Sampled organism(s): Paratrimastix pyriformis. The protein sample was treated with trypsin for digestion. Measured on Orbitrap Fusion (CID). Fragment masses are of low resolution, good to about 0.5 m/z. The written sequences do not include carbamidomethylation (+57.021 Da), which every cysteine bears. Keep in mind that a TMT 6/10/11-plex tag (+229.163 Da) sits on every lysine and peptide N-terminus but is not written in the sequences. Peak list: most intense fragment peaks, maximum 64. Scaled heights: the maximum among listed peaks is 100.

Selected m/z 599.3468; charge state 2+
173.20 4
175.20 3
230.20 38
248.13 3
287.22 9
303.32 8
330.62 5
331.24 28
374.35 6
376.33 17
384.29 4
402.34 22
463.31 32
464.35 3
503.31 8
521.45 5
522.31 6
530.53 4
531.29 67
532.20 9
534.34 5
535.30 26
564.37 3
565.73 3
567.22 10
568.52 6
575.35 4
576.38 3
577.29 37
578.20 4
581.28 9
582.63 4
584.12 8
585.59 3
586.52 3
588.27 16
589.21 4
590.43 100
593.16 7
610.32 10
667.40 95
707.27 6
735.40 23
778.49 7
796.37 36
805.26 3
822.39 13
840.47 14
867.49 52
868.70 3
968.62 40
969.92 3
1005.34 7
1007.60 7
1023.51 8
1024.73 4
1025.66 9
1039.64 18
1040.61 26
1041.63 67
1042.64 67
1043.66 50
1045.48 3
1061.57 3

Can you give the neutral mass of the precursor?
(m/z − 1.00728) × 2 = 1196.679 Da.

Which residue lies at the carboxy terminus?
The residue is lysine (K).

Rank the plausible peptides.
TAEGFSK - very high

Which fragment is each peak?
{"a1": 303.32, "b1": 331.24, "a2": 374.35, "y1": 376.33, "b2-H2O": 384.29, "b2": 402.34, "y2": 463.31, "y2 iso1": 464.35, "a3": 503.31, "b3": 531.29, "b3 iso1": 532.20, "b4": 588.27, "b4 iso1": 589.21, "precursor-H2O 2+": 590.43, "y3": 610.32, "y4": 667.40, "b5": 735.40, "y5-H2O": 778.49, "y5": 796.37, "b6": 822.39, "y6": 867.49}

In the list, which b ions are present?
b1, b2, b3, b4, b5 and b6.